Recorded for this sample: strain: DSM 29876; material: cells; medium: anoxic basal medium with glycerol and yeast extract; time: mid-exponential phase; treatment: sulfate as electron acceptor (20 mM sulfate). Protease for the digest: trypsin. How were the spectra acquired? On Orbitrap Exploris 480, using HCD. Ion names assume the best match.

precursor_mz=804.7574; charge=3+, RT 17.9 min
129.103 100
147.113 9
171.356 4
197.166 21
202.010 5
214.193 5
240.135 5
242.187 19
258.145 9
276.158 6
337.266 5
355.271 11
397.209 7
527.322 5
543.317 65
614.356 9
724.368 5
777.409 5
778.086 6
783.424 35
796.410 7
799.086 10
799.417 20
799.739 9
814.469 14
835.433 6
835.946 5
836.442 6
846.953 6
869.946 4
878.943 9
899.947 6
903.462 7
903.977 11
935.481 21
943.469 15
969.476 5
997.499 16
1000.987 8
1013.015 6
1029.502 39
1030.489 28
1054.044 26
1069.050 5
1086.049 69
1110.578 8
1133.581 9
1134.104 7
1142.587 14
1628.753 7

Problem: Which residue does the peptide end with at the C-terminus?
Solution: K, lysine.

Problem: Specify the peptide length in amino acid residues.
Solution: Residues: 23.

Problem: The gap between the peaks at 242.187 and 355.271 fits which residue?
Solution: The separation is 113.084, consistent with leucine or isoleucine (L/I) at residue mass 113.084.

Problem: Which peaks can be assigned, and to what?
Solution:
129.10 → y1-H2O
147.11 → y1
214.19 → a2
242.19 → b2
258.15 → y2-H2O
276.16 → y2
337.27 → b3-H2O
355.27 → b3
397.21 → internal PGLE
527.32 → b5
543.32 → y5
614.36 → y6
783.42 → precursor-CH4SO 3+
799.09 → precursor-NH3 3+
799.42 → precursor-NH3 3+ iso1
814.47 → y8
835.43 → y16 2+
846.95 → y17-CH4SO 2+
869.95 → y17-H2O 2+
878.94 → y17 2+
899.95 → b17 2+
935.48 → b18 2+
943.47 → y18 2+
969.48 → b9-H2O
997.50 → y20-CH4SO 2+
1000.99 → y19 2+
1029.50 → y20 2+
1054.04 → y21-CH4SO 2+
1069.05 → b21 2+
1086.05 → y21 2+
1110.58 → y22-CH4SO 2+
1133.58 → b22 2+
1142.59 → y22 2+

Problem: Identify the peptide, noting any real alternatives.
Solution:
#1 KIIGDESPM[Oxidation]TARPADSLAPGLEK (0.99)

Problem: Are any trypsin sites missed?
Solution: The chain stayed uncut after K1, which makes 1.

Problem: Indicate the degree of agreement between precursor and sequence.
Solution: The m/z calculates to 804.7528, so the error is +5.7 ppm.

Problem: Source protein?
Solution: Acetyl-CoA carboxylase (DEACI_2500, A0A8S0WGS3), residues 387 to 409.

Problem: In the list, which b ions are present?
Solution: b2, b3, b5, b17, b18, b21 and b22.